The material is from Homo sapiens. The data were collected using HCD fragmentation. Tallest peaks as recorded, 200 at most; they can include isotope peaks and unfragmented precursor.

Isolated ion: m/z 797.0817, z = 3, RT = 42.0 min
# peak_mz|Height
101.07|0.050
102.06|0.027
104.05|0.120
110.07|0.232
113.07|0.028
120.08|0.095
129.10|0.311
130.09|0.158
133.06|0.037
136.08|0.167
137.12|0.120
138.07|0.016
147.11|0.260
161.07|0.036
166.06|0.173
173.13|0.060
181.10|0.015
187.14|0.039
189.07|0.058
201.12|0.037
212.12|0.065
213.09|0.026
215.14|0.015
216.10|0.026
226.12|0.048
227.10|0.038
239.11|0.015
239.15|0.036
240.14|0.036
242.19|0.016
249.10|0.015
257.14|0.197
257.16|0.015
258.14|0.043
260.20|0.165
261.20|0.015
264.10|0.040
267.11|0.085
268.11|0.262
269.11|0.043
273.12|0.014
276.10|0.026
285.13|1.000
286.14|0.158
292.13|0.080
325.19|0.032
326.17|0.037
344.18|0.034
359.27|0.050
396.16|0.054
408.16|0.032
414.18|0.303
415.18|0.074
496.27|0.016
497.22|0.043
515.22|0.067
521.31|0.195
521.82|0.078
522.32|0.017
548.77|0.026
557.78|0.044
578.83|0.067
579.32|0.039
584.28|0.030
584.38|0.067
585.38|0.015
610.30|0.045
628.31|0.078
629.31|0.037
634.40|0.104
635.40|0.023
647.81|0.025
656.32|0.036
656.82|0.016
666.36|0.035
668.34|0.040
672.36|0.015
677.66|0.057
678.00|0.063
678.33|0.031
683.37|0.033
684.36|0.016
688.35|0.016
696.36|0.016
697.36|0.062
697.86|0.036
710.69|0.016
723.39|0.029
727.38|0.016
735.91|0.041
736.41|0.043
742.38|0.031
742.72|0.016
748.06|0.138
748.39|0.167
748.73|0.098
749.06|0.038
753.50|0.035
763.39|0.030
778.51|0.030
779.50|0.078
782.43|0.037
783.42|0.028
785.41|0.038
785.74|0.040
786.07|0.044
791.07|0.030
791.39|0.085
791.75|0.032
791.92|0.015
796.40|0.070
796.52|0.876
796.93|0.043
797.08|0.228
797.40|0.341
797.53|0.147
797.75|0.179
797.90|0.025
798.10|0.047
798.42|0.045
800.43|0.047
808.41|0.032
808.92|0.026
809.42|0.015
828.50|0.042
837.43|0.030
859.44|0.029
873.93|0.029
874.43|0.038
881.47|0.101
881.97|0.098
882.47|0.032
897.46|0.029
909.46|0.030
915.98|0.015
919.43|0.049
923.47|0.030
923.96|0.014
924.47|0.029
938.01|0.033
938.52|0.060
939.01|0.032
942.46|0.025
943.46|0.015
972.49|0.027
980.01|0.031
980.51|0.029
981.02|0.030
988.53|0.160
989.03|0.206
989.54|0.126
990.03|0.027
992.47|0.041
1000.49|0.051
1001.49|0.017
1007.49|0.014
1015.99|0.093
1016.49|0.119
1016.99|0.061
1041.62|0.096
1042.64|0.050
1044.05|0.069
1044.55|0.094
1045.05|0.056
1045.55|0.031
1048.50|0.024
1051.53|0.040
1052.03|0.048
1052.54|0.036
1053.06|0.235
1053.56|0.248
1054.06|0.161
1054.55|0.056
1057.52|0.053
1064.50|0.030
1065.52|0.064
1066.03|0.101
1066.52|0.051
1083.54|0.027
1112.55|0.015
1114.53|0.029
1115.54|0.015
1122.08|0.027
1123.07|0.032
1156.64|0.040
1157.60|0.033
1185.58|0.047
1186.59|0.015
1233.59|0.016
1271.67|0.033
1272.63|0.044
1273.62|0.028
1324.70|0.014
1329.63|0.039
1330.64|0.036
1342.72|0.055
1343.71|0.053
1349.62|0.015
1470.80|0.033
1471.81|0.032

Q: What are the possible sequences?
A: FHETLYQKADDGRPFPQVIK (99%)

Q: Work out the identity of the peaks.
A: 101.07 imm Q, 102.06 imm E, 110.07 imm H, 120.08 imm F, 129.10 y1-H2O, 130.09 y1-NH3, 136.08 imm Y, 147.11 y1, 187.14 internal TL-CO, 215.14 internal TL, 226.12 internal PQ, 239.11 internal HE-CO, 242.19 y2-H2O, 249.10 internal HE-H2O, 257.14 a2, 257.16 internal QK, 258.14 a2 13C, 260.20 y2, 261.20 y2 13C, 267.11 internal HE, 285.13 b2, 286.14 b2 13C, 292.13 internal YQ, 325.19 internal PQV, 326.17 internal ETL-H2O, 344.18 internal ETL, 359.27 y3, 396.16 b3-H2O, 414.18 b3, 415.18 b3 13C, 497.22 b4-H2O, 515.22 b4, 521.31 y9²⁺, 521.82 y9²⁺ 13C, 522.32 y9²⁺ 13C2, 578.83 y10²⁺, 579.32 y10²⁺ 13C, 584.38 y5, 585.38 y5 13C, 610.30 b5-H2O, 628.31 b5, 629.31 b5 13C, 735.91 y13²⁺, 736.41 y13²⁺ 13C, 748.06 y19³⁺, 748.39 y19³⁺ 13C, 748.73 y19³⁺ 13C2, 749.06 y19³⁺ 13C3, 791.07 precursor-H2O³⁺, 797.08 precursor³⁺, 828.50 y7, 881.47 y15²⁺, 881.97 y15²⁺ 13C, 882.47 y15²⁺ 13C2, 919.43 b7, 938.01 y16²⁺, 980.01 y17-NH3²⁺, 980.51 y17-NH3²⁺ 13C, 981.02 y17-NH3²⁺ 13C2, 988.53 y17²⁺, 989.03 y17²⁺ 13C, 989.54 y17²⁺ 13C2, 990.03 y17²⁺ 13C3, 1007.49 b17-NH3²⁺, 1015.99 b17²⁺, 1016.49 b17²⁺ 13C, 1016.99 b17²⁺ 13C2, 1041.62 y9, 1042.64 y9 13C, 1044.05 y18-H2O²⁺, 1044.55 y18-H2O²⁺ 13C, 1045.05 y18-H2O²⁺ 13C2, 1045.55 y18-H2O²⁺ 13C3, 1053.06 y18²⁺, 1053.56 y18²⁺ 13C, 1054.06 y18²⁺ 13C2, 1065.52 b18²⁺, 1066.03 b18²⁺ 13C, 1066.52 b18²⁺ 13C2, 1122.08 b19²⁺, 1156.64 y10, 1233.59 b10, 1271.67 y11, 1324.70 y12-H2O, 1342.72 y12, 1470.80 y13, 1471.81 y13 13C